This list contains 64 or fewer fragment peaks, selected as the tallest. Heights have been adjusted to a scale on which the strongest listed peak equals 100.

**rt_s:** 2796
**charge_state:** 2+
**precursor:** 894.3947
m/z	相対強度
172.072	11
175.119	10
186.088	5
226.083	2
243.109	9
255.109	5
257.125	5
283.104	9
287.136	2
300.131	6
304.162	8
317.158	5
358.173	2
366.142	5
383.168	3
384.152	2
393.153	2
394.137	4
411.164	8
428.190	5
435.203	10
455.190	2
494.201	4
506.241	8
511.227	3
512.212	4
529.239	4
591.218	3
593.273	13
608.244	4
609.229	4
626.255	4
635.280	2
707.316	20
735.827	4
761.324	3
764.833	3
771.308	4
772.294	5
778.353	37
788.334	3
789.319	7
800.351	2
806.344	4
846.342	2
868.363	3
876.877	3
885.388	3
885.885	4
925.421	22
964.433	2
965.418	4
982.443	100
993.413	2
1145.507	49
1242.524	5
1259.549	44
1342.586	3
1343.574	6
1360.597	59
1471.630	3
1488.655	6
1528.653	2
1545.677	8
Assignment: GNAGQTNYGFANSAMER (almost certain)
Theoretical neutral mass: 1786.7693 Da; Precursor error: +3.1 ppm; Matched intensity: 90%; Cleavages seen: 15 of 16; Precursor neutral mass: 1786.775 Da; Stretches of unproven order: G1-N2
Peak annotations:
ion	m/z
b2	172.072
y1	175.119
int. NA	186.088
b3-17	226.083
b3	243.109
int. AGQ	257.125
b4-17	283.104
y2-17	287.136
b4	300.131
y2	304.162
int. AGQT	358.173
b5-17	411.164
b5	428.190
y3	435.203
y4	506.241
b6-18	511.227
b6-17	512.212
b6	529.239
y5	593.273
b7-17	626.255
y6	707.316
y13-18^2	735.827
y7-17	761.324
y14-17^2	764.833
y7	778.353
b8-18	788.334
b8-17	789.319
y15-17^2	800.351
b8	806.344
b9-17	846.342
precursor-18^2	885.388
precursor-17^2	885.885
y8	925.421
y9-18	964.433
y9-17	965.418
y9	982.443
b10-17	993.413
y10	1145.507
y11-17	1242.524
y11	1259.549
y12-18	1342.586
y12-17	1343.574
y12	1360.597
y13-17	1471.630
y13	1488.655
y14-17	1528.653
y14	1545.677

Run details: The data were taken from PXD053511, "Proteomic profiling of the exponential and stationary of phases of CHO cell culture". The material is from Cricetulus griseus. Recorded for this sample: strain: CHO-K1GS (non-antibody producing); material: cell pellet; medium: CD FortiCHO with 4 mM L-glutamine; treatment: cycloheximide before harvest; dose: 100 µg/ml for 5 min; time: 96 h (exponential phase). Enzymatic digestion was performed using trypsin. The instrument in this experiment was Orbitrap Eclipse; ions were fragmented by HCD.